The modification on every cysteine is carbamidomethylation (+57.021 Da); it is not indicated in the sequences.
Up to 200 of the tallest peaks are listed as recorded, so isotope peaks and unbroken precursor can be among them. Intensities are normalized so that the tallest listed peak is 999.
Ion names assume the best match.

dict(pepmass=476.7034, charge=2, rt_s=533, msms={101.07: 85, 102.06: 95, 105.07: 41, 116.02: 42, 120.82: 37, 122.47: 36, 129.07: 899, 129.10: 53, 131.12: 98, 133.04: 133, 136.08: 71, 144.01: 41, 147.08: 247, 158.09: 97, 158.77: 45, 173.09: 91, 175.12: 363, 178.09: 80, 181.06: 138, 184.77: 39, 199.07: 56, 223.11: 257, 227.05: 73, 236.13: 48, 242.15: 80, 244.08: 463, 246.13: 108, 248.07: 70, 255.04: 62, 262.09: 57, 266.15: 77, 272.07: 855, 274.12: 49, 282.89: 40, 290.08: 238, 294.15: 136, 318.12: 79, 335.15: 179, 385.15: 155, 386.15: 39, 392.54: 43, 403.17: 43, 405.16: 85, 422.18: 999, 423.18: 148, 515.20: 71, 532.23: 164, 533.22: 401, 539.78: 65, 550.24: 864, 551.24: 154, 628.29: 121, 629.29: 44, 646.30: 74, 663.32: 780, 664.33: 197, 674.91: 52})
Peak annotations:
175.12 y(1) +R
335.15 y(2) +C
422.18 y(3) +S
550.24 y(4) +Q
663.32 y(5) +L
290.08 b(2) +EC
158.09 y(1)-NH3
318.12 y(2)-NH3
405.16 y(3)-NH3
532.23 y(4)-H2O
533.22 y(4)-NH3
646.30 y(5)-NH3
272.07 b(2)-H2O
385.15 b(3)-H2O
102.06 a(1)
262.09 a(2)
242.15 int LQ
246.13 int CL-CO
248.07 int SC
274.12 int CL
101.07 immonium Q
133.04 immonium C(cam)
386.15 b(3)-H2O isotope
423.18 y(3) isotope
551.24 y(4) isotope
664.33 y(5) isotope
Plausible peptides:
* ECLQSCR (99%)
Molecular formula: C35H61N13O14S2 | Precursor mass error: +2.1 ppm | Bond coverage: 5 of 6 | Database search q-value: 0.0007 | Neutral mass: 951.392 Da | Residues whose order the peaks leave open: E1-C2

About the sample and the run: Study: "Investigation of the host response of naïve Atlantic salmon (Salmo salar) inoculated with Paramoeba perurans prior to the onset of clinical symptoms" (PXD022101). The sample is from Salmo salar. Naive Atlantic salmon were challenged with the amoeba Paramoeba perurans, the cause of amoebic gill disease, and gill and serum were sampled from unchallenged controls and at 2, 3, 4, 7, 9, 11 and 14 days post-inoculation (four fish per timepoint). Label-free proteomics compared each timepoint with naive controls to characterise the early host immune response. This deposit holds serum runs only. Experimental condition: material: blood serum. The peptides result from digestion with trypsin. The instrument in this experiment was Q Exactive; ions were fragmented by HCD.